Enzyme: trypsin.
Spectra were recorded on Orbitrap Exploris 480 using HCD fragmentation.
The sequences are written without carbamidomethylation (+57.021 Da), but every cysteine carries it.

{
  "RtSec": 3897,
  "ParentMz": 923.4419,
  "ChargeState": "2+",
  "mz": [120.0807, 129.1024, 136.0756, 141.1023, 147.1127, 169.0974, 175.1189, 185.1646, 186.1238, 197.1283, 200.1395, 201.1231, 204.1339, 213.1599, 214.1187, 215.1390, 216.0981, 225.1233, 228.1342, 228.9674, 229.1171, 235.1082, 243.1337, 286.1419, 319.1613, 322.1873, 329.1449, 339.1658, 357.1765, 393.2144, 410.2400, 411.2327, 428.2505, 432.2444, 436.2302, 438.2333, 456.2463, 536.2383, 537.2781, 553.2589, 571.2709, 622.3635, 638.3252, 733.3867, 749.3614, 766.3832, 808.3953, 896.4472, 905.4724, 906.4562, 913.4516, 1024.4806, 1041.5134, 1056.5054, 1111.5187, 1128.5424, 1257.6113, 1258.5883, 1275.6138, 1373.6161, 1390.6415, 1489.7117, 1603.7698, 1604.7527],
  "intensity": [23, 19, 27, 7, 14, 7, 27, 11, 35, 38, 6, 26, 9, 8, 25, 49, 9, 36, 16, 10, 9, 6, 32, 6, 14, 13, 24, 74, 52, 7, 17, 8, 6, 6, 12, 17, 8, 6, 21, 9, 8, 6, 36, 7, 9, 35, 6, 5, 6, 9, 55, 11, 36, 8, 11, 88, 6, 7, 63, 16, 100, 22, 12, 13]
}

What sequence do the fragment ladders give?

Precursor neutral mass is 1844.869 Da (m/z 923.4419, charge state 2+).

y ladder, starting at 19.018 for water plus a proton, read from the C-terminus:
y1 175.1189: +156.1011 = R
y2 322.1873: +147.0684 = F
y3 436.2302: +114.0429 = N
y4 537.2781: +101.0479 = T
y5 638.3252: +101.0471 = T
y6 766.3832: +128.0580 = Q
y7 913.4516: +147.0684 = F
y8 1041.5134: +128.0618 = Q
y9 1128.5424: +87.0290 = S
y10 1275.6138: +147.0714 = F
y11 1390.6415: +115.0277 = D
y12 1489.7117: +99.0702 = V
Step from the final y ion to the whole peptide (MH+): 356.16 = an unresolved gap

b fragments, read from the N-terminus, starting with one proton (1.007):
b2 243.1337: +242.1264 = tentatively E + L/I, or K + N, order unknown
b3 357.1765: +114.0428 = N
b4 456.2463: +99.0698 = V
b5 571.2709: +115.0246 = D

So far the sequence reads [gap 242.1264]NVDFSQFQTTNFR, with masses in place of the unread parts.

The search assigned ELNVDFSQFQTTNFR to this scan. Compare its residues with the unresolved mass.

- EL: calculated 242.127, observed 242.1264
The whole peptide comes to 1844.869 Da, against 1844.869 measured.

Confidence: 99%
Marked peaks: 1390.6415 y(11) | 1128.5424 y(9) | 339.1658 b(3)-H2O | 1275.6138 y(10) | 913.4516 y(7) | 357.1765 b(3) | 215.1390 a(2) | 225.1233 b(2)-H2O | 1041.5134 y(8) | 638.3252 y(5) | 766.3832 y(6) | 186.1238 internal NV-CO | 243.1337 b(2) | 175.1189 y(1) | 214.1187 internal NV | 329.1449 internal NVD | 120.0807 F immonium | 1489.7117 y(12) | 537.2781 y(4) | 438.2333 b(4)-H2O | 1373.6161 y(11)-NH3 | 228.1342 internal LN | 322.1873 y(2) | 436.2302 y(3) | 1111.5187 y(9)-NH3 | 1024.4806 y(8)-NH3 | 216.0981 internal SQ | 553.2589 b(5)-H2O | 749.3614 y(6)-NH3 | 456.2463 b(4) | 571.2709 b(5) | 1258.5883 y(10)-NH3 | 428.2505 a(4) | 235.1082 internal FS | 1257.6113 y(10)-H2O | 200.1395 internal LN-CO